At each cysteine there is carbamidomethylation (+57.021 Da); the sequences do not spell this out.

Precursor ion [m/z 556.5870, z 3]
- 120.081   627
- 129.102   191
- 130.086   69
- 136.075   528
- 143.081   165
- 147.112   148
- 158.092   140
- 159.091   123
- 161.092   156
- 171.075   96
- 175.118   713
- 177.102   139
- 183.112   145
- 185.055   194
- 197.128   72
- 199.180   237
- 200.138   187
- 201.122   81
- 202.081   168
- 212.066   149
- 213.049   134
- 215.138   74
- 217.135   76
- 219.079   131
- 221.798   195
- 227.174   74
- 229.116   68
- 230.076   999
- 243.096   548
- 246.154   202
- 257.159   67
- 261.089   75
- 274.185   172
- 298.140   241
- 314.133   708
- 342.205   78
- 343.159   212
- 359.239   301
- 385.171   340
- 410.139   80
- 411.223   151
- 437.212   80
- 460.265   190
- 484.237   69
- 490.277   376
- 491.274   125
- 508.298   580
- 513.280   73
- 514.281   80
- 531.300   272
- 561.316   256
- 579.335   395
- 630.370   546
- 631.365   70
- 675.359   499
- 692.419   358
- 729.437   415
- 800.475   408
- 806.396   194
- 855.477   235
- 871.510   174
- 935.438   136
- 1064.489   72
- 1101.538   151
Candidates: {"STGGGLMEEMNAMLAR": 0.99}
PTMs: none
Molecular formula: C66H114N20O24S3
Calculated mass: 1666.7477 Da
Measured neutral mass: 1666.739 Da
Order not shown by the fragments: S1-M7
Peak labels: y1-NH3 at 158.092, a2 at 161.092, b2-H2O at 171.075, y1 at 175.118, y2 at 246.154, y3 at 359.239, y4 at 490.277, y5 at 561.316, y6 at 675.359, y7 at 806.396, y8 at 935.438, y9 at 1064.489

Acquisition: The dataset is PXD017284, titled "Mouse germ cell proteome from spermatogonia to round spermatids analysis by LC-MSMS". Taxonomy: Mus musculus. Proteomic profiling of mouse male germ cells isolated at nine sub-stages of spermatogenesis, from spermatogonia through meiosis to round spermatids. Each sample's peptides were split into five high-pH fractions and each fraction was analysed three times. Conditions of this sample: material: male germ cells; fraction: fraction 3. Protease used: trypsin. Setup: Q Exactive HF, HCD.